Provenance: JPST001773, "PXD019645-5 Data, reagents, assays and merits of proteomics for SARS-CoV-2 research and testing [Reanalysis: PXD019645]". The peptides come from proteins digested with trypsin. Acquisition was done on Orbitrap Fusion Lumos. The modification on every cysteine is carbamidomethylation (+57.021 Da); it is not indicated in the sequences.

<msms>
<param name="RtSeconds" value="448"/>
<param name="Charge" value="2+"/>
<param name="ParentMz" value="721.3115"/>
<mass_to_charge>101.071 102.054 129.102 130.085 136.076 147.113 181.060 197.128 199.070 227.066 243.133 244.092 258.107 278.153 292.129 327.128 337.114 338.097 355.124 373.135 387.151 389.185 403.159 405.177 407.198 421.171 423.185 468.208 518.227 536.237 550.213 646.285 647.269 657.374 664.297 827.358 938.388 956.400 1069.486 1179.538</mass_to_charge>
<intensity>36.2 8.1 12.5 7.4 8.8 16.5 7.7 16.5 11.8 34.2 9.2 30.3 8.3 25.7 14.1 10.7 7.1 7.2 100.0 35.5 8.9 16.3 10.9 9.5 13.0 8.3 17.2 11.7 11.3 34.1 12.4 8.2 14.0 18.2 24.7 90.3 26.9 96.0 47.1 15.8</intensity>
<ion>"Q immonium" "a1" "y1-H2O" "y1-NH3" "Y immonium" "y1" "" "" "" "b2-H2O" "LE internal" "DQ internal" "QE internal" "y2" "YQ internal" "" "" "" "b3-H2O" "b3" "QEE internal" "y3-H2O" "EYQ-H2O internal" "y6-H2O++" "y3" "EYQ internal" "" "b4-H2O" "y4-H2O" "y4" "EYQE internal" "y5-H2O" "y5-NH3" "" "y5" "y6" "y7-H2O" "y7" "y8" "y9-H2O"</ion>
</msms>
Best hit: EDQLEYQEEMK
Certainty: 0.60
Other contenders: EDQIEYQEEMK (confidence 0.35)
Neutral mass: 1440.608 Da